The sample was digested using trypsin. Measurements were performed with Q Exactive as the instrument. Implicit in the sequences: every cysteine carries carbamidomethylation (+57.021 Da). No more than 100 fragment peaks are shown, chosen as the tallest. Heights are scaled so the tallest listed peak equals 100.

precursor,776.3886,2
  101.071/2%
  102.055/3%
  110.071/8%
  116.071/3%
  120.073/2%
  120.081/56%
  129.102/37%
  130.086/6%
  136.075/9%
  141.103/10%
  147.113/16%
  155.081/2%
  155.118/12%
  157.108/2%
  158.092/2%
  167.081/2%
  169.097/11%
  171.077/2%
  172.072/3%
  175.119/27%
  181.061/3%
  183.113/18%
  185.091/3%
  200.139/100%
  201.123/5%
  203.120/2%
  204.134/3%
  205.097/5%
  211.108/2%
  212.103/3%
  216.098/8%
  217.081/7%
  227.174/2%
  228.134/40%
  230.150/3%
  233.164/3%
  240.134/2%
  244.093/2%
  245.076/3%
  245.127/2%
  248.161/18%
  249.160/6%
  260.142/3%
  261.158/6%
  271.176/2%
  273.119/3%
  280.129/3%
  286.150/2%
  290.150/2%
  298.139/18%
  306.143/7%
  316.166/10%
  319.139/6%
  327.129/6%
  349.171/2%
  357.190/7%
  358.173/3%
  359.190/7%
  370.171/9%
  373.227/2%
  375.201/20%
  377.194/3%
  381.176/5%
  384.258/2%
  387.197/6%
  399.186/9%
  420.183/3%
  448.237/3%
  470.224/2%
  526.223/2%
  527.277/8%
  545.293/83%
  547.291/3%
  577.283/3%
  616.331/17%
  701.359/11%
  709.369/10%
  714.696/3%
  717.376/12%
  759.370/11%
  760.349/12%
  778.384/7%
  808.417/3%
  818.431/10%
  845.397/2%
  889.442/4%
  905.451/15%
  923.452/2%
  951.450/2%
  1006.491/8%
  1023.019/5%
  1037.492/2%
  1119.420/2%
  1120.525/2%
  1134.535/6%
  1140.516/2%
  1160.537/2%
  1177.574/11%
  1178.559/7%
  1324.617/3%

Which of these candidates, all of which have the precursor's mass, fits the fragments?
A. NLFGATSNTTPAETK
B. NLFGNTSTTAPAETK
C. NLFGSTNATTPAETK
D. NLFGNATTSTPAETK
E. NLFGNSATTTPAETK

Chosen: B (NLFGNTSTTAPAETK). The counts of b and y ions that match are 8 for A, 14 for B, 9 for C, 9 for D and 9 for E.

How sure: almost certain, 99%
Annotation: 102.06 is imm E, 120.08 is imm F, 129.10 is y1-H2O, 130.09 is y1-NH3, 141.10 is AP-CO internal, 147.11 is y1, 169.10 is AP internal, 172.07 is GN internal, 200.14 is a2, 205.10 is FG internal, 211.11 is b2-NH3, 216.10 is NT internal, 228.13 is b2, 230.15 is y2-H2O, 233.16 is LF-CO internal, 240.13 is APA internal, 248.16 is y2, 261.16 is LF internal, 273.12 is GNT internal, 280.13 is PAE-H2O internal, 298.14 is PAE internal, 319.14 is FGN internal, 357.19 is b3-H2O, 358.17 is b3-NH3, 359.19 is y7^2+, 375.20 is b3, 399.19 is PAET internal, 448.24 is y4, 527.28 is y5-H2O, 545.29 is y5, 616.33 is y6, 717.38 is y7, 818.43 is y8, 905.45 is y9, 1006.49 is y10, 1160.54 is y12-NH3, 1177.57 is y12, 1324.62 is y13